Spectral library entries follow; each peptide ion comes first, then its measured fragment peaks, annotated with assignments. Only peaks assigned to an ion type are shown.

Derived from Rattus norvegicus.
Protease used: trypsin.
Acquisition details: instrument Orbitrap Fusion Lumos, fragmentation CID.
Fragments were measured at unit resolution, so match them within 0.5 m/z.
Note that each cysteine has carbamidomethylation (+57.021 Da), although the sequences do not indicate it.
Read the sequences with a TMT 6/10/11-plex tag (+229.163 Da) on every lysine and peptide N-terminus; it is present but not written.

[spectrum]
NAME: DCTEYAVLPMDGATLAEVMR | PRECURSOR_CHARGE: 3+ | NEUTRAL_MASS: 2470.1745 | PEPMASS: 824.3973
| 405.20 | 10 | y3
| 534.21 | 46 | y4
| 534.92 | 100 | b7^2
| 591.45 | 58 | b8^2
| 605.29 | 36 | y5
| 645.94 | 81 | y12^2
| 702.64 | 35 | y13^2
| 718.25 | 12 | y6 or b4-17
| 735.30 | 14 | b4
| 819.34 | 10 | y7
| 870.34 | 8 | a5
| 877.46 | 10 | b14^2
| 898.41 | 9 | b5
| 947.49 | 14 | y9
| 969.65 | 82 | b16^2
| 1062.50 | 11 | y10
| 1068.49 | 57 | b7
| 1069.52 | 32 | b7 13C
| 1083.84 | 37 | b18^2
| 1149.51 | 18 | b19^2
| 1181.58 | 94 | b8
| 1182.60 | 46 | b8 13C
| 1272.60 | 17 | y12-18
| 1290.61 | 87 | y12
| 1291.64 | 47 | y12 13C
Assignment confidence: 99%